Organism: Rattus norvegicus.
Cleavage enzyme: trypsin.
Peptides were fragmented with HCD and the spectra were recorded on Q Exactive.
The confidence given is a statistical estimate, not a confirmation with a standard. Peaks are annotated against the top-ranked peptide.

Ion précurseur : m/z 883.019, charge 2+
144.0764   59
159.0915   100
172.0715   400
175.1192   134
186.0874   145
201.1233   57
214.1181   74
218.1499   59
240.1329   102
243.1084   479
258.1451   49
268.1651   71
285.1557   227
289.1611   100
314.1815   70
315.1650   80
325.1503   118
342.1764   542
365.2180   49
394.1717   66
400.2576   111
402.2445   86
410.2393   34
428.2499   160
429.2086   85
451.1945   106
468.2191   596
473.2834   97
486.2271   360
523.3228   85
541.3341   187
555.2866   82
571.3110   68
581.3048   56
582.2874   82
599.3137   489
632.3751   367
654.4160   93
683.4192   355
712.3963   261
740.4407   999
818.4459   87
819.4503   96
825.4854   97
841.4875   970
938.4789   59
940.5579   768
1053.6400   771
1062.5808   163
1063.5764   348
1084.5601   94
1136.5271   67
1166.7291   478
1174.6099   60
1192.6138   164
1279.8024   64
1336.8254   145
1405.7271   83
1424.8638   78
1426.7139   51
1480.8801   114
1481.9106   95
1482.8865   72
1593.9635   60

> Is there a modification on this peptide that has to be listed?
Yes (carbamylation on the N-terminus).

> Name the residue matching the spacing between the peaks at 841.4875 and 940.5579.
Taking the difference yields 99.0704, in agreement with valine (V), residue mass 99.0684.

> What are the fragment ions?
y1+ +R: 175.1192
y2+ +N: 289.1611
y3+ +L: 402.2445
y4+ +A: 473.2834
y6+ +PL: 683.4192
y7+ +G: 740.4407
y8+ +T: 841.4875
y9+ +V: 940.5579
y10+ +L: 1053.6400
y11+ +L: 1166.7291
y12+ +L: 1279.8024
y13+ +G: 1336.8254
y15+ +GS: 1480.8801
y16+ +L: 1593.9635
b1+ +(carb)-Q: 172.0715
b2+ +L: 285.1557
b3+ +G: 342.1764
b4+ +S: 429.2086
b5+ +G: 486.2271
b6+ +L: 599.3137
b7+ +L: 712.3963
b8+ +L: 825.4854
b3-NH3+: 325.1503
b5-H2O+: 468.2191
b6-H2O+: 581.3048
b6-NH3+: 582.2874
a1+: 144.0764
a3+: 314.1815
internal VT: 201.1233
internal LGS-H2O: 240.1329
internal LGS: 258.1451
internal GPL: 268.1651
internal LGSG: 315.1650

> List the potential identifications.
(carb)-QLGSGLLLVTGPLALNR (probable, 90%)

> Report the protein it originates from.
Large ribosomal subunit protein eL6 (Rpl6, P21533), residues 177 to 193 (other genes whose proteins hold it: 3).

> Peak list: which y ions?
y1, y2, y3, y4, y6, y7, y8, y9, y10, y11, y12, y13, y15 and y16.